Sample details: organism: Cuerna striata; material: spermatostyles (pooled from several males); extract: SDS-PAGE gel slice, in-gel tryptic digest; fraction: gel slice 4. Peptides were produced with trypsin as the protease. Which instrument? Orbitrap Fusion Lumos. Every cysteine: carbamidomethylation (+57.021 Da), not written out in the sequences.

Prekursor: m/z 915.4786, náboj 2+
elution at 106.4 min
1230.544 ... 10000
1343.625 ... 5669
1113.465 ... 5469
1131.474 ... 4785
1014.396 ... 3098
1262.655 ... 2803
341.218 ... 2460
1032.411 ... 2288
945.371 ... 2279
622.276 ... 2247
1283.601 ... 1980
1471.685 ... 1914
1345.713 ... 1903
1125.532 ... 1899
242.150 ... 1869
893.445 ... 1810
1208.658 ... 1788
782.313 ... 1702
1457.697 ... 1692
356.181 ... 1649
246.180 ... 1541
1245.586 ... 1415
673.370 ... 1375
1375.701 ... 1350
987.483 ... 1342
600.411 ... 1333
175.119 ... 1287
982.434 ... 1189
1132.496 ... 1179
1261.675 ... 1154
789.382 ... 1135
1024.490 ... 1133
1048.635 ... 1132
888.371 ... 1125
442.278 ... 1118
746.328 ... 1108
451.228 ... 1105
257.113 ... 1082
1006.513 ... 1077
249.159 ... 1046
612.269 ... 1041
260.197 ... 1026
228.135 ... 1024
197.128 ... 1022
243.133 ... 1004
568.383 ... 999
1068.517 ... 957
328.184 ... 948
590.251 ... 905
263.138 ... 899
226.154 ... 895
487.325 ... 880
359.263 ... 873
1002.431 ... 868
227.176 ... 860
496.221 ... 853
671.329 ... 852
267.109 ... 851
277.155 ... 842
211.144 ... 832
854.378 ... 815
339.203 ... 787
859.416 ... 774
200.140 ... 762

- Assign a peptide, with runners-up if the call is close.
  [Acetyl]-VDVEHCYSVVLQIVK (confident, 99%)

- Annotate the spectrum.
  242.150 → int. LQ
246.180 → y2
257.113 → b2
267.109 → int. EH
328.184 → a3
341.218 → int. VLQ
356.181 → b3
359.263 → y3
487.325 → y4
600.411 → y5
622.276 → b5
673.370 → y11²⁺
782.313 → b6
945.371 → b7
1014.396 → b8-H2O
1032.411 → b8
1048.635 → y9
1113.465 → b9-H2O
1131.474 → b9
1208.658 → y10
1230.544 → b10
1343.625 → b11
1345.713 → y11
1471.685 → b12

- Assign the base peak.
  m/z 1230.544 is b10: the first 10 residues (VDVEHCYSVV), charge 1+.